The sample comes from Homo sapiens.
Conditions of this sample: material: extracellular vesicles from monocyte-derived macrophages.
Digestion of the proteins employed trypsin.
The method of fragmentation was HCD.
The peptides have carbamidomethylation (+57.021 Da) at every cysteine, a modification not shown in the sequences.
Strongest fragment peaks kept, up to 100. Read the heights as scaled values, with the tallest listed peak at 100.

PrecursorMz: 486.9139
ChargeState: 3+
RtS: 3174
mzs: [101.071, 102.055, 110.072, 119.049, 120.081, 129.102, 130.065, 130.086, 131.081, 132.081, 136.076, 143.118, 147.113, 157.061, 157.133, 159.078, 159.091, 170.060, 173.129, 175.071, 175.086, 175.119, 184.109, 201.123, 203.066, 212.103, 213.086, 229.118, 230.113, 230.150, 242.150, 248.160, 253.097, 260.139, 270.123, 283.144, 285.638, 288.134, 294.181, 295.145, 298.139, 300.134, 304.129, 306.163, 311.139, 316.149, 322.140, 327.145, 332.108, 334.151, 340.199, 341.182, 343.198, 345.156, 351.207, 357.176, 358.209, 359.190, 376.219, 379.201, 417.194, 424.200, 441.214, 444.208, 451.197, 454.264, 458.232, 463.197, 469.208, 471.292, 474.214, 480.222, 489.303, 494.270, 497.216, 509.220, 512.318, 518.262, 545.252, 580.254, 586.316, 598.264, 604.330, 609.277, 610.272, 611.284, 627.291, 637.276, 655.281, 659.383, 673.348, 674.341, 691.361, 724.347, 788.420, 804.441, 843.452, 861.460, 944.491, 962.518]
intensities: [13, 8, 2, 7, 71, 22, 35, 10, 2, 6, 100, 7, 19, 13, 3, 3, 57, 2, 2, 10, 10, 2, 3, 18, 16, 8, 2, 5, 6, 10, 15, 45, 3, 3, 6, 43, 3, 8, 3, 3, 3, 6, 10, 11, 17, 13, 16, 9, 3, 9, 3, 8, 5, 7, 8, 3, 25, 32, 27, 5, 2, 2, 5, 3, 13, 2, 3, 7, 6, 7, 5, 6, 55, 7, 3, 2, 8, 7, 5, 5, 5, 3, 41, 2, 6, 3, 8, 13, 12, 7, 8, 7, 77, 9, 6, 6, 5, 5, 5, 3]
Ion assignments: 147.11 -> y1 | 248.16 -> y2 | 376.22 -> y3 | 489.30 -> y4 | 604.33 -> y5 | 691.36 -> y6 | 804.44 -> y7 | 861.46 -> y8 | 962.52 -> y9 | 311.14 -> b2 | 497.22 -> b3 | 598.26 -> b4 | 655.28 -> b5 | 129.10 -> y1-H2O | 130.09 -> y1-NH3 | 230.15 -> y2-H2O | 358.21 -> y3-H2O | 359.19 -> y3-NH3 | 471.29 -> y4-H2O | 586.32 -> y5-H2O | 673.35 -> y6-H2O | 674.34 -> y6-NH3 | 843.45 -> y8-H2O | 580.25 -> b4-H2O | 637.28 -> b5-H2O | 283.14 -> a2 | 627.29 -> a5 | 131.08 -> int TG-CO | 159.08 -> int TG | 173.13 -> int LS-CO | 175.07 -> int SD-CO | 201.12 -> int LS | 203.07 -> int SD | 212.10 -> int QT-H2O | 229.12 -> int DI | 230.11 -> int QT | 242.15 -> int IQ | 260.14 -> int WT-CO | 270.12 -> int WT-H2O | 288.13 -> int WT | 298.14 -> int LSD-H2O | 316.15 -> int LSD | 327.15 -> int WTG-H2O | 343.20 -> int IQT | 345.16 -> int WTG | 357.18 -> int DIQ | 444.21 -> int SDIQ | 101.07 -> imm Q | 120.08 -> imm F | 136.08 -> imm Y | 159.09 -> imm W
Interpretation: YFWTGLSDIQTK (confidence 99%)
Modifications: none | Formula: C69H99N15O20 | Mass error: +0.5 ppm | Cleavages seen: 10 of 11 | Organism: Homo sapiens | Residues whose order the peaks leave open: Y1-F2